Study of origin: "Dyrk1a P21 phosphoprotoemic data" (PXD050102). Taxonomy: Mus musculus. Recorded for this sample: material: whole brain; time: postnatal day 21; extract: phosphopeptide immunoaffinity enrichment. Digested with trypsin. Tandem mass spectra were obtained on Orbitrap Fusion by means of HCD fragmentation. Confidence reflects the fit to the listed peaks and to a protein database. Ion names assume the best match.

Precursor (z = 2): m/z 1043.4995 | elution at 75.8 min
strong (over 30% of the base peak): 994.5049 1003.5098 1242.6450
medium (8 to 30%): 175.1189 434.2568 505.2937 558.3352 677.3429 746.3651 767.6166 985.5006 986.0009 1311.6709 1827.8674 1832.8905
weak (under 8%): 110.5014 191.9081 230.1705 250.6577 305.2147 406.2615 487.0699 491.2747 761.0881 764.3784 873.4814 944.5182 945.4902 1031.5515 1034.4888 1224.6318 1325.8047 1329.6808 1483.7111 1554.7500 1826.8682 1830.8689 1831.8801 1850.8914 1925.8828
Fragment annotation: 175.1189 (y1), 305.2147 (whole tag), 406.2615 (a1), 434.2568 (b1), 505.2937 (b2), 558.3352 (y5), 677.3429 (b4), 746.3651 (b5-H3PO4), 873.4814 (y8), 944.5182 (y9), 994.5049 (p-H3PO4++), 1031.5515 (y10), 1034.4888 (p-H2O++), 1224.6318 (y12-H2O), 1242.6450 (y12), 1311.6709 (y13-H3PO4), 1483.7111 (y15-H3PO4), 1554.7500 (y16-H3PO4)
Leading candidate: (tmtpro)-EAGDS(ph)PNSASVEAALQR
P(correct): 0.98
Modified residues: a TMTpro tag on the N-terminus and phosphorylation on S5; Calculated monoisotopic mass: 2084.9700 Da; Precursor error: +6.9 ppm; Share of listed intensity explained: 63%; Cleavages seen: 9 of 16; Order taken from the database: G3-D4, P6-N7, S10-E12, A13-Q16